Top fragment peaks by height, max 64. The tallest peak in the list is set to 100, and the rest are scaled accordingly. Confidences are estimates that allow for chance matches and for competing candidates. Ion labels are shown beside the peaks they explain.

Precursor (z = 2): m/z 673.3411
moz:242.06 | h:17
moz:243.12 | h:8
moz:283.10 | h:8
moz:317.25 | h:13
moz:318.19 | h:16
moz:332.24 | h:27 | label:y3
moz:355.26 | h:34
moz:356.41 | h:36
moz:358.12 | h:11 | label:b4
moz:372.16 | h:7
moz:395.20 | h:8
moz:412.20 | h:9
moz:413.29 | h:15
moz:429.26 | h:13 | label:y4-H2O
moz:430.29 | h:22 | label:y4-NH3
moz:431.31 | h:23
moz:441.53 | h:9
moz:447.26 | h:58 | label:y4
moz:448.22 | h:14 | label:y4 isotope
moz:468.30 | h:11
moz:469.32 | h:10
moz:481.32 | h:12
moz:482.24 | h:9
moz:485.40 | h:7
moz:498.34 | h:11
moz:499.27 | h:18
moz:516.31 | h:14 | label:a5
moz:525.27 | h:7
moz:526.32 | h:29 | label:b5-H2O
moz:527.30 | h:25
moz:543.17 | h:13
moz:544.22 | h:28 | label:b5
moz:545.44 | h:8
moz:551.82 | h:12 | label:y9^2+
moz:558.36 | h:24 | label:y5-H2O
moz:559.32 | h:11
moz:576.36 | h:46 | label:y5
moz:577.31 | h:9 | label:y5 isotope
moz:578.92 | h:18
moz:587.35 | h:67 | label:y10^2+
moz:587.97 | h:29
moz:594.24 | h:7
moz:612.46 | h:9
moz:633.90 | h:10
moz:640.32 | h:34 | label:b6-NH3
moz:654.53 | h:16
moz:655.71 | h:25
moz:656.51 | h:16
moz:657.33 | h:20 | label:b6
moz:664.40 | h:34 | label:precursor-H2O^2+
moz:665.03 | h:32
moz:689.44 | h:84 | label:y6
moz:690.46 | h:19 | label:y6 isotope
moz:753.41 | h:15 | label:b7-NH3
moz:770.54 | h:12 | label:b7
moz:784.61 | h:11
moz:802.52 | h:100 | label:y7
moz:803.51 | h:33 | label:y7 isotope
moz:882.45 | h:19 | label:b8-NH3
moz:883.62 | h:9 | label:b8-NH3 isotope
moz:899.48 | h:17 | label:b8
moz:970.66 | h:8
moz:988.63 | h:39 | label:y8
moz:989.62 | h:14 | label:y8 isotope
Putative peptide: GDANWIIEN(deam)GKK, 0.80
Observed mass: 1344.668 Da

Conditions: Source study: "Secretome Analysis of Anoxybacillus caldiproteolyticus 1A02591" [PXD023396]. Species sampled: Thermaerobacillus caldiproteolyticus. Experimental condition: strain: 1A02591; material: culture supernatant (secretome); medium: casein medium (0.3% casein, 0.2% yeast extract, artificial seawater, pH 7.5); time: 12 h growth at 55°C; extract: TCA/acetone precipitated proteins, trypsin digest; genome: JAEILW000000000. Enzyme used for proteolysis: trypsin. The spectra come from LTQ Orbitrap Elite, and fragmentation was by CID. Fragment tolerance: 0.5 m/z.